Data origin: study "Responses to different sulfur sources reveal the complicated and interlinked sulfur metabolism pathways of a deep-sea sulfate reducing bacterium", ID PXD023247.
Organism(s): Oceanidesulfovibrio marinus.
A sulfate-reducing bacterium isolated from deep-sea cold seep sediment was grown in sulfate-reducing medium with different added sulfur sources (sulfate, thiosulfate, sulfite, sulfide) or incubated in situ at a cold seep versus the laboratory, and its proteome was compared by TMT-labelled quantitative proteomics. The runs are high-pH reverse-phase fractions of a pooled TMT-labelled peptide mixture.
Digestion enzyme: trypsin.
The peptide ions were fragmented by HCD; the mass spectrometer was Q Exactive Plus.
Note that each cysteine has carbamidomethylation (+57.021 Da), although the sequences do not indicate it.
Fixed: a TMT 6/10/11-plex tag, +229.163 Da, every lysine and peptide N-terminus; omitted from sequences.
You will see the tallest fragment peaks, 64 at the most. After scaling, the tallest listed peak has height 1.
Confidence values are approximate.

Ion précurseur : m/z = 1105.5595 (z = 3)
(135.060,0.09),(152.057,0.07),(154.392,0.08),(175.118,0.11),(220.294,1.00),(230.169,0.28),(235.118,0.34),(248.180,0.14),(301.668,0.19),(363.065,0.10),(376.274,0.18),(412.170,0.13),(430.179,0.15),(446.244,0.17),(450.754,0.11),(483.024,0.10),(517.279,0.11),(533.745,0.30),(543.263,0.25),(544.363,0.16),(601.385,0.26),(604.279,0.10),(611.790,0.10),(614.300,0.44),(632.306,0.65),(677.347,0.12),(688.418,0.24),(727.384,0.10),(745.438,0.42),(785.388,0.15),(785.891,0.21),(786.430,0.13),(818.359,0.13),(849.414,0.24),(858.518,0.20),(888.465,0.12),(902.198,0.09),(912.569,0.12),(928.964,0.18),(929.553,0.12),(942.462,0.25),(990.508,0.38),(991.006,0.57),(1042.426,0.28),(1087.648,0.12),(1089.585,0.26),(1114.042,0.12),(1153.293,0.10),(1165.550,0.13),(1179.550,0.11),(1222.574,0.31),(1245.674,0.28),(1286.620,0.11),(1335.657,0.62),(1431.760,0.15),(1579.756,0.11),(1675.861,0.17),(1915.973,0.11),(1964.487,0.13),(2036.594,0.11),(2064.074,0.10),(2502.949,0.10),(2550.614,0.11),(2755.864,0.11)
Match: TDAN[Deamidated]GEFTVGIPHAGWWGVCALGSGPAK - 99%
Modifications: deamidation on N4; Calculated monoisotopic mass: 3313.6596 Da; Precursor error: -0.9 ppm; Intensity explained: 56%; Bonds covered: 19 of 27; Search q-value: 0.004; From protein: DUF4198 domain-containing protein (DQK91_18590, A0A6P1ZCS2); Residues: 225-252; Protein's organism: Oceanidesulfovibrio marinus; Observed mass: 3313.657 Da
Fragment ions:
y1: 376.274
y3: 544.363
y4: 601.385
y5: 688.418
y6: 745.438
y7: 858.518
y8: 929.553
y9: 1089.585
y11: 1245.674
y12: 1431.760
y17++: 990.508
b2: 446.244
b3: 517.279
b4: 632.306
b6: 818.359
b9: 1165.550
b10: 1222.574
b11: 1335.657
b13++: 785.388
b15++: 849.414
b16++: 942.462
b4-H2O: 614.300
int PH: 235.118
intact tag: 230.169
b13++ iso1: 785.891
y17++ iso1: 991.006